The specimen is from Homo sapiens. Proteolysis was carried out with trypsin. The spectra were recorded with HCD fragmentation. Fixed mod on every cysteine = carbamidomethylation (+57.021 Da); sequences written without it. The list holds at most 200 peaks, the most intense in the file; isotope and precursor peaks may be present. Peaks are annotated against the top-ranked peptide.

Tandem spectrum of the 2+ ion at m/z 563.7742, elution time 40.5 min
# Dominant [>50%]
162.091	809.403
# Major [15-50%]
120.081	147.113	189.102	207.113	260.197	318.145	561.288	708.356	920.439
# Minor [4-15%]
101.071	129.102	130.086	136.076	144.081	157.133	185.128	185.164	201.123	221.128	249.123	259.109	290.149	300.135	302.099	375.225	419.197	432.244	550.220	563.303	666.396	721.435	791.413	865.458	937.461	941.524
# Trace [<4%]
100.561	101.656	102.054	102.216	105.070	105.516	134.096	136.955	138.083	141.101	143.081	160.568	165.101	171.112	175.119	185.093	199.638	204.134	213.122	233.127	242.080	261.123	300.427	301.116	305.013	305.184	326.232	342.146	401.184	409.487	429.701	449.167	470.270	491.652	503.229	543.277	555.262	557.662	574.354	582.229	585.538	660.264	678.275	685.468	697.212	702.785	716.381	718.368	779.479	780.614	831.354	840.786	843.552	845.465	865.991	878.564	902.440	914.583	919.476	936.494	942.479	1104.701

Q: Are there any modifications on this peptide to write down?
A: Yes. What should be reported: acetylation on the N-terminus.

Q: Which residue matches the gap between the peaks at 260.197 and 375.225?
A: The gap is 115.028, which matches aspartate (D), residue mass 115.027.

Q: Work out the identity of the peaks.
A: 147.113 is y1 +K, 260.197 is y2 +L, 375.225 is y3 +D, 432.244 is y4 +G, 561.288 is y5 +E, 708.356 is y6 +F, 809.403 is y7 +T, 937.461 is y8 +Q, 318.145 is b2 +[+42.0106]-FQ, 419.197 is b3 +T, 129.102 is y1-H2O, 130.086 is y1-NH3, 543.277 is y5-H2O, 920.439 is y8-NH3, 300.135 is b2-H2O, 301.116 is b2-NH3, 401.184 is b3-H2O, 678.275 is b5-NH3, 162.091 is a1, 290.149 is a2, 555.262 is prec-NH3++, 221.128 is internal-TF-CO, 249.123 is internal-TF, 302.099 is internal-EGD, 449.167 is internal-FEGD, 101.071 is immonium Q, 102.054 is immonium E, 120.081 is immonium F

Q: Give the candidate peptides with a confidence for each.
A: [+42.0106]-FQTFEGDLK [confident]

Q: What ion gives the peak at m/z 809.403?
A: The ion at m/z 809.403 is y7, corresponding to the last 7 residues (TFEGDLK), charge 1+.

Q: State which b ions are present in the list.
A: b2 and b3.